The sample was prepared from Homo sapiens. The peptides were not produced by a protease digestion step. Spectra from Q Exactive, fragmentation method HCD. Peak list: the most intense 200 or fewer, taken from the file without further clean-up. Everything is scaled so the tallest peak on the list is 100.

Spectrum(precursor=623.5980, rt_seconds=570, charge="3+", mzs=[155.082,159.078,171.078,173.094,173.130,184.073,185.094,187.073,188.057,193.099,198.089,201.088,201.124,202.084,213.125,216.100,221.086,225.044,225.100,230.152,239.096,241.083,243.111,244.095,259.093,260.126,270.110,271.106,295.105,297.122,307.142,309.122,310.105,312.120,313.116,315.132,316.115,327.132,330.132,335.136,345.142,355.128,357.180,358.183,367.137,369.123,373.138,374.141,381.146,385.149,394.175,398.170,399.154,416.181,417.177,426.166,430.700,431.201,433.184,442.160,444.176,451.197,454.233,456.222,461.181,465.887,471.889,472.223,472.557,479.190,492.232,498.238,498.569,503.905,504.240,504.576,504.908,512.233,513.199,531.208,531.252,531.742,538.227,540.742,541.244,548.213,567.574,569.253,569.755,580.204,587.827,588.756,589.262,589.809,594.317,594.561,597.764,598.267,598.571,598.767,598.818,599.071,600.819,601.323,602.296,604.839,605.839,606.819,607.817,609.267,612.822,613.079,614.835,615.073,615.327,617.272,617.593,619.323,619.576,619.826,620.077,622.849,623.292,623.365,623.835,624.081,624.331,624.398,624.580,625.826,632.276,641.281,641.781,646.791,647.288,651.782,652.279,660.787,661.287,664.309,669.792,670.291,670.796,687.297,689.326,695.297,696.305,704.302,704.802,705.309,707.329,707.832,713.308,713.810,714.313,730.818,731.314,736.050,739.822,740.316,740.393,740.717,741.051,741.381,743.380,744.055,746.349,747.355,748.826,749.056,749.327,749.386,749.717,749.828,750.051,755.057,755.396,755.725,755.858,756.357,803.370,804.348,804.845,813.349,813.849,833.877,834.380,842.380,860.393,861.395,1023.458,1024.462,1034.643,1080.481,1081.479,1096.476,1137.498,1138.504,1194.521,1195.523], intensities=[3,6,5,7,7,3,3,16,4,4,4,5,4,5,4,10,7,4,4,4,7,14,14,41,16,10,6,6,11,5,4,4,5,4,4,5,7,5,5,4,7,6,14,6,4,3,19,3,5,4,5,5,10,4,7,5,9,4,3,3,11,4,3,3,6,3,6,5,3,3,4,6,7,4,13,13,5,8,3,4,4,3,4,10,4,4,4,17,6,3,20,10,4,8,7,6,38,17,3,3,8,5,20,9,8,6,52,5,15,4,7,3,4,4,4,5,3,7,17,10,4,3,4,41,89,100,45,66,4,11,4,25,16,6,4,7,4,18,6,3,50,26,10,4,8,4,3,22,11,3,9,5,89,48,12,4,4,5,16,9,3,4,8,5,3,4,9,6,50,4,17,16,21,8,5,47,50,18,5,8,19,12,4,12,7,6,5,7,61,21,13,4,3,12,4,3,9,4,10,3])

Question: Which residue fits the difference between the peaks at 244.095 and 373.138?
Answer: Between the peaks lies a gap of 129.043, matching glutamate (E), for which the residue mass is 129.043.

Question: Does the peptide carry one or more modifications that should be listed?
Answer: Nope.

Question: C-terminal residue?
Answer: The residue is serine (S).

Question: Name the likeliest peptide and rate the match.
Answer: GGEEASGSGGGYGGGSGKSSHS (prob. 0.99)

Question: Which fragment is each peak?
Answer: 159.078 AS internal, 173.094 EA-CO internal, 184.073 GSG-H2O internal, 187.073 GE internal, 201.088 EA internal, 202.084 GSG internal, 216.100 a3, 225.100 y2-H2O, 241.083 EE-H2O internal, 243.111 y2, 244.095 b3, 259.093 EE internal, 312.120 EEA-H2O internal, 316.115 GEE internal, 330.132 EEA internal, 335.136 GGGY internal, 345.142 a4, 355.128 b4-H2O, 373.138 b4, 374.141 b4 13C, 416.181 a5, 417.177 y4, 426.166 b5-H2O, 430.700 y10 2+, 431.201 y10 2+ 13C, 444.176 b5, 512.233 y11 2+, 513.199 b6-H2O, 531.208 b6, 531.742 y12-H2O 2+, 540.742 y12 2+, 541.244 y12 2+ 13C, 569.253 y13 2+, 569.755 y13 2+ 13C, 588.756 y14-H2O 2+, 589.262 y14-H2O 2+ 13C, 597.764 y14 2+, 598.267 y14 2+ 13C, 598.767 y14 2+ 13C2, 602.296 y6, 617.593 precursor-H2O 3+, 632.276 y15-H2O 2+, 641.281 y15 2+, 641.781 y15 2+ 13C, 660.787 y16-H2O 2+, 661.287 y16-H2O 2+ 13C, 669.792 y16 2+, 670.291 y16 2+ 13C, 670.796 y16 2+ 13C2, 689.326 y7, 704.302 y17-H2O 2+, 704.802 y17-H2O 2+ 13C, 705.309 y17-H2O 2+ 13C2, 713.308 y17 2+, 713.810 y17 2+ 13C, 714.313 y17 2+ 13C2, 739.822 y18-H2O 2+, 746.349 y8, 747.355 y8 13C, 748.826 y18 2+, 749.327 y18 2+ 13C, 749.828 y18 2+ 13C2, 803.370 y9, 804.348 y19-H2O 2+, 804.845 y19-H2O 2+ 13C, 813.349 y19 2+, 813.849 y19 2+ 13C, 842.380 y10-H2O, 860.393 y10, 861.395 y10 13C, 1023.458 y11, 1024.462 y11 13C, 1080.481 y12, 1081.479 y12 13C, 1137.498 y13, 1138.504 y13 13C, 1194.521 y14, 1195.523 y14 13C